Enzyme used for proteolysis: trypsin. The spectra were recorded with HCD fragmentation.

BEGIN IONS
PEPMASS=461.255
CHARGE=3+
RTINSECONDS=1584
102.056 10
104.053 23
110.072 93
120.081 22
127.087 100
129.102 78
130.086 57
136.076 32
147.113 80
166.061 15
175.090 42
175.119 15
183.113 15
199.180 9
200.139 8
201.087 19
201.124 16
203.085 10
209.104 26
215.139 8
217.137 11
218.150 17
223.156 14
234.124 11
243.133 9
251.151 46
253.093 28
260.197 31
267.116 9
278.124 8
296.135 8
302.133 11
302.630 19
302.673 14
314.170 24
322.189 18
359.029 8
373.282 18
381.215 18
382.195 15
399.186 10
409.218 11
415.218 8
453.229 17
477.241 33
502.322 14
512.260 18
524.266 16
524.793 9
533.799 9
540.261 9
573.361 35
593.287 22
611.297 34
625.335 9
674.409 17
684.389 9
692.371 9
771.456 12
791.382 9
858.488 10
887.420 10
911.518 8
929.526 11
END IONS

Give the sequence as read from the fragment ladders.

Precursor (3+) at m/z 461.255: neutral mass 1380.743 Da.

In the y series, reading runs from the C-terminus and begins at water plus a proton (19.018):
y1 147.113: +128.095 = K
y2 260.197: +113.084 = L/I
y3 373.282: +113.085 = L/I
y4 502.322: +129.040 = E
y5 573.361: +71.039 = A
y6 674.409: +101.048 = T
y7 771.456: +97.047 = P
y8 858.488: +87.032 = S
y9 929.526: +71.038 = A
Remaining mass between the last y ion and MH+: 452.22 = an unresolved gap

b ions read from the N-terminal end; the starting point is a proton (1.007):
b2 203.085: +202.078 = a gap that fits A + M, or D + S, or T + T (order open)
b4 453.229: +250.144 = a gap that fits H + L/I (order open)
b5 524.266: +71.037 = A
b6 611.297: +87.031 = S

Putting the steps together: {202.078}{250.144}ASPTAELLK. This is not a full sequence. Each L may be isoleucine.

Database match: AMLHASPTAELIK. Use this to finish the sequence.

202.078: AM, 202.078 by calculation
250.144: LH, 250.143 by calculation
Peptide mass: 1380.744 Da (calculated).

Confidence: 0.99
Peak assignments: 102.056 imm E | 104.053 imm M | 110.072 imm H | 129.102 y1-H2O | 130.086 y1-NH3 | 147.113 y1 | 175.090 a2 | 201.087 int(AE) | 203.085 b2 | 209.104 int(HA) | 215.139 int(EL-CO) | 223.156 int(LH-CO) | 243.133 int(EL) | 251.151 int(LH) | 260.197 y2 | 278.124 int(HAS-H2O) | 296.135 int(HAS) | 302.133 int(TAE) | 314.170 int(AEL) | 322.189 int(LHA) | 373.282 y3 | 399.186 int(PTAE) | 409.218 int(LHAS) | 415.218 int(TAEL) | 453.229 b4 | 502.322 y4 | 524.266 b5 | 524.793 y10-H2O^2 | 533.799 y10^2 | 573.361 y5 | 593.287 b6-H2O | 611.297 b6 | 674.409 y6 | 771.456 y7 | 791.382 b8-H2O | 858.488 y8 | 911.518 y9-H2O | 929.526 y9